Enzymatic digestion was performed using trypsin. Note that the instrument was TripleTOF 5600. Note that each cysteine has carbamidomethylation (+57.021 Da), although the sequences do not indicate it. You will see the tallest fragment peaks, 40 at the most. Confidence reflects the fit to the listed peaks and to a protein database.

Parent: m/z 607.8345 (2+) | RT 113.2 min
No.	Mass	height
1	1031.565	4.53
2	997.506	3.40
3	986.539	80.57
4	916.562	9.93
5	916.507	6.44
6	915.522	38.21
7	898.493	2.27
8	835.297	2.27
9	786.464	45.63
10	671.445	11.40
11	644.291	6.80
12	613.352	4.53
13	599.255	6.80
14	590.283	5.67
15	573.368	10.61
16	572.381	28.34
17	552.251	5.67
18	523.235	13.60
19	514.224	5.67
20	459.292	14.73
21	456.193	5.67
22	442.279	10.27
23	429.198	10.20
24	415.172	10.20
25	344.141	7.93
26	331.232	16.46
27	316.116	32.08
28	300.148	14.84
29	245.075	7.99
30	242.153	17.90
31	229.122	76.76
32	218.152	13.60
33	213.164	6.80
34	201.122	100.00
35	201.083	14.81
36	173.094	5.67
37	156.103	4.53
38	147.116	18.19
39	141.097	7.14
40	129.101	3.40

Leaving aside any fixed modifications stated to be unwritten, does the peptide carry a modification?
No modification to report.

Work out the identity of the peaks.
y2 +AK (218.152), y3 +L (331.232), y4 +Q (459.292), y5 +L (572.381), y6 +V (671.445), y7 +D (786.464), y8 +E (915.522), y9 +A (986.539), b2 +DL (229.122), b4 +AE (429.198), b9 (997.506), y1-H2O (129.101), y8-NH3 (898.493), a2 (201.122), internal ED (245.075), internal AED (316.116)

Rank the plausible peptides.
#1 DLAEDVLQLAK (high)

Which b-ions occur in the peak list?
b2, b4 and b9.